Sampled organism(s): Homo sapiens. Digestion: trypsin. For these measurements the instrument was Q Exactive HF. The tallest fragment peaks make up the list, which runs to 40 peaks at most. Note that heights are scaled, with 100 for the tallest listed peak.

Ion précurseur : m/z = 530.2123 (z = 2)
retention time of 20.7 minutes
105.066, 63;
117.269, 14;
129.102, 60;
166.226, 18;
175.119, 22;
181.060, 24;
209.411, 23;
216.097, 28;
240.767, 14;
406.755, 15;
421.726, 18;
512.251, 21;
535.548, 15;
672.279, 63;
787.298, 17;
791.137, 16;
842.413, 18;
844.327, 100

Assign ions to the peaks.
- y1, 175.119
- b2, 216.097
- y4, 512.251
- y5, 672.279
- y6, 787.298
- y7, 844.327

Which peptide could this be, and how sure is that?
SQGDC(cam)SYSR
Confidence: 99%